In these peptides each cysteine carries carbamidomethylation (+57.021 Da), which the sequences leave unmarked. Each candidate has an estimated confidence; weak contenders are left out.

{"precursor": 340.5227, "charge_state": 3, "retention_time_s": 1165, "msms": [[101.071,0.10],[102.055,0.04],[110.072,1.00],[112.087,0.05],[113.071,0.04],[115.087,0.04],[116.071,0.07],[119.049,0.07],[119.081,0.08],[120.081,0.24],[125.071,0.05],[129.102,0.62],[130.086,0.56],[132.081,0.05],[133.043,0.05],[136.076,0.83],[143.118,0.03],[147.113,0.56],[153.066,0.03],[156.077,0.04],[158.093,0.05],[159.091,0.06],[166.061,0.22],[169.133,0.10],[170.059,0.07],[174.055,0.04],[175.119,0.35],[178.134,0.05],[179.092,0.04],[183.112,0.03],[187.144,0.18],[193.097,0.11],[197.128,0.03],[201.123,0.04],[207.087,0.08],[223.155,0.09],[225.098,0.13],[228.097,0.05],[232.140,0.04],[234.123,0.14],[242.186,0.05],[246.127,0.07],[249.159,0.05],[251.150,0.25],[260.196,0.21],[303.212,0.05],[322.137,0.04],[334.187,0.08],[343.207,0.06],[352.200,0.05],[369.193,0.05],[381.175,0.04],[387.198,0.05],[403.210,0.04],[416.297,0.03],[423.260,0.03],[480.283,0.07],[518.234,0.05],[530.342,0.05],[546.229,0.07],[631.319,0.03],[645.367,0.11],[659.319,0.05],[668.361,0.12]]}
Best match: TIHSTGYLK
Estimated confidence: 99%
Competing matches: nothing close
PTMs: none | Molecular formula: C46H74N12O14 | Precursor error: +1.5 ppm | Intensity explained: 62% | Organism: Homo sapiens | Order not shown by the fragments: T1-I2, S4-T5
Fragment assignments:
147.113,y1
260.196,y2
423.260,y3
480.283,y4
668.361,y6
403.210,y7++
352.200,b3
129.102,y1-H2O
130.086,y1-NH3
242.186,y2-H2O
197.128,b2-H2O
334.187,b3-H2O
187.144,a2
207.087,internal HS-H2O
223.155,internal IH-CO
225.098,internal HS
251.150,internal IH
322.137,internal TGY
110.072,H immonium
136.076,Y immonium

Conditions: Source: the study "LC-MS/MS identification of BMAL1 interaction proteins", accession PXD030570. Organism of origin: Homo sapiens. The study examines how the circadian clock protein BMAL1 protects primate mesenchymal progenitor cells from aging by stabilizing heterochromatin and silencing LINE1. This dataset identifies BMAL1-interacting proteins by pull-down with BMAL1 as bait compared with a luciferase (Luc) control, followed by LC-MS/MS. Digest: trypsin. The measurements used Q Exactive as the mass spectrometer and HCD for fragmentation.